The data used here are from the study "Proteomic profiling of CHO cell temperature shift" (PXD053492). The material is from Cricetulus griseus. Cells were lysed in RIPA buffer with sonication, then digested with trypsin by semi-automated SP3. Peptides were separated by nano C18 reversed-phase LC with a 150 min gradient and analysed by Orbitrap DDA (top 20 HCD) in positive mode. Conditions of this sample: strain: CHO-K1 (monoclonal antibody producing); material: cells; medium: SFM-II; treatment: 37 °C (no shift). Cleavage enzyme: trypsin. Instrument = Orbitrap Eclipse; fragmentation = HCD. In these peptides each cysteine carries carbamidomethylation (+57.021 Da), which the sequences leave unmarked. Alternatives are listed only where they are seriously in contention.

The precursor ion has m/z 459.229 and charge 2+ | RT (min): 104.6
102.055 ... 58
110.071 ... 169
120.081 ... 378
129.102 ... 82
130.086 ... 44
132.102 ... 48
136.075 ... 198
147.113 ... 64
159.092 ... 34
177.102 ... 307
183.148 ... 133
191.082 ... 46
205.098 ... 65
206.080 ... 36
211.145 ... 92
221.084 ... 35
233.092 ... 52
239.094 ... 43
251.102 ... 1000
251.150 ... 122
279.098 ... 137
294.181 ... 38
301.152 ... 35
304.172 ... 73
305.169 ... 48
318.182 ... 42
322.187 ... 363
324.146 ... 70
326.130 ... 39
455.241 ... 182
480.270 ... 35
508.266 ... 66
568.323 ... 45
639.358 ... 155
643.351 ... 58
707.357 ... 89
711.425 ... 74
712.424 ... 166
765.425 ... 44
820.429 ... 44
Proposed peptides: {"DYALHWL": "almost certain, 99%"}
Modifications: none | Molecular formula: C45H60N10O11 | Theoretical neutral mass: 916.4443 Da | Matched intensity: 55% | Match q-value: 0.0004 | Measured neutral mass: 916.443 Da | Peptide ends: one end was not made by the enzyme
Labelled peaks: 132.102 y1; 318.182 y2; 455.241 y3; 568.323 y4; 639.358 y5; 279.098 b2; 251.102 a2; 251.150 int LH; 322.187 int ALH; 324.146 int HW; 508.266 int ALHW; 110.071 Imm-H; 136.075 Imm-Y; 159.092 Imm-W